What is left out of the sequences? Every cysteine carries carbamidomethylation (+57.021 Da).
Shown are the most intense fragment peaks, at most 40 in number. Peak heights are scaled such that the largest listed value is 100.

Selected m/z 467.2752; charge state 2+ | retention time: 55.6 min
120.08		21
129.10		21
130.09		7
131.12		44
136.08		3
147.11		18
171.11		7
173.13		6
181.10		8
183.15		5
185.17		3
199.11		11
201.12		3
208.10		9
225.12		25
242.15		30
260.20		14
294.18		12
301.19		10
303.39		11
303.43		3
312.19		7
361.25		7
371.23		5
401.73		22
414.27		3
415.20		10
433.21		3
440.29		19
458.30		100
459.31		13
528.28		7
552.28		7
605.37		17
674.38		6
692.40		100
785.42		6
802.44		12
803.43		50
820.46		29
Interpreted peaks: imm. F 120.08 | y1-H2O+ 129.10 | y1-NH3+ 130.09 | y1+ 147.11 | internal PT-CO 171.11 | internal PT-H2O 181.10 | internal PT 199.11 | b2-NH3+ 225.12 | b2+ 242.15 | y2+ 260.20 | y5-H2O++ 294.18 | a3+ 301.19 | internal PTL 312.19 | y3+ 361.25 | y7-H2O++ 401.73 | internal SFPT 433.21 | y4-H2O+ 440.29 | y4+ 458.30 | y5+ 605.37 | y6+ 692.40 | y7-H2O+ 802.44 | y7-NH3+ 803.43 | y7+ 820.46
Candidates, best first:
1) IQSFPTLK [0.99]
PTMs: none
Mass error: +2.9 ppm
Bond coverage: 7 of 7
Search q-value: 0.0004
Order not fixed by the main ion series: none

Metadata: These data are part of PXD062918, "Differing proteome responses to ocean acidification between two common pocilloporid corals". Source organism: Stylophora pistillata. Experimental condition: material: whole body tissue; treatment: seawater pCO2 ~480 ppm (control); time: 62 days; medium: seawater at 28 C; method: Q Exactive HF, label-free. Proteolysis was carried out with trypsin. Ion dissociation was performed by HCD.